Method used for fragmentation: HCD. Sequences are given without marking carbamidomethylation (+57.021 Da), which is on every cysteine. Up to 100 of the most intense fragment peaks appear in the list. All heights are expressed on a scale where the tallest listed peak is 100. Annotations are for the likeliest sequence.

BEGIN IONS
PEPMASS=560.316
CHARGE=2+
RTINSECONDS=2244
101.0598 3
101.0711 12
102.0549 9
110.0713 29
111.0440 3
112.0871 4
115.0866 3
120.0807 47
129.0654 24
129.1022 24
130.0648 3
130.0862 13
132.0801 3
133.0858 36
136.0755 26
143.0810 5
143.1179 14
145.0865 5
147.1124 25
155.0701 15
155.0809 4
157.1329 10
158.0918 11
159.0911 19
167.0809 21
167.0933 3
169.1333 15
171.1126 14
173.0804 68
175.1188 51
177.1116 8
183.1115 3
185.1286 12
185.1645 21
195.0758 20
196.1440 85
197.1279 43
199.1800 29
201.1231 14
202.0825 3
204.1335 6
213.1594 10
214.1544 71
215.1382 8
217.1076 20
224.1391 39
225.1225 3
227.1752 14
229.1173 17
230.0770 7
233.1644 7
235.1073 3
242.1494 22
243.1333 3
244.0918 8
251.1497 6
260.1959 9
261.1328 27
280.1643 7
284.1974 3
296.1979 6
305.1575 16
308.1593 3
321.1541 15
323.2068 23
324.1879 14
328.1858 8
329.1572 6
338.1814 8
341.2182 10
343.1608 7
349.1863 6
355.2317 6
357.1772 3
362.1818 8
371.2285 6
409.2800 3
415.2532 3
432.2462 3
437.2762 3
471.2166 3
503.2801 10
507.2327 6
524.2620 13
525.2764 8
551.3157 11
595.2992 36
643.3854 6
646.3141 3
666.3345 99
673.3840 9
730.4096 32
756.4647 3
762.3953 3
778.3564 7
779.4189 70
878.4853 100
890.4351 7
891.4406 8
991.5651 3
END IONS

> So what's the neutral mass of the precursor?
A neutral mass of 1118.617 Da follows from (m/z − 1.00728) × 2.

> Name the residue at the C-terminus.
R, arginine.

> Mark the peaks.
101.07 a1, 112.09 immonium R-17, 115.09 int(AA-28), 136.08 immonium Y, 143.08 int(AA), 157.13 int(IA-28), 158.09 y1-17, 159.09 immonium W, 175.12 y1, 185.13 int(IA), 185.16 int(IV-28), 213.16 int(IV), 214.15 a2, 224.14 b2-18, 225.12 b2-17, 242.15 b2, 284.20 int(VIA), 321.15 y2-17, 323.21 b3-18, 324.19 b3-17, 338.18 y2, 341.22 b3, 355.23 int(VIAA), 437.28 b4-17, 507.23 y3-17, 524.26 y3, 551.32 prec-18^2+, 595.30 y4, 666.33 y5, 762.40 y6-17, 779.42 y6, 878.49 y7, 991.57 y8

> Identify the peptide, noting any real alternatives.
  QIVIAAWYR (fairly confident)

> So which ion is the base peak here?
The peak at m/z 878.4853 is y7: the last 7 residues (VIAAWYR), charge 1+.

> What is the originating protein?
Unconventional myosin-Ib (MYO1B, O43795), residues 731 to 739.

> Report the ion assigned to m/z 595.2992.
Ion y4 is the peak at m/z 595.2992: the last 4 residues (AWYR), charge 1+.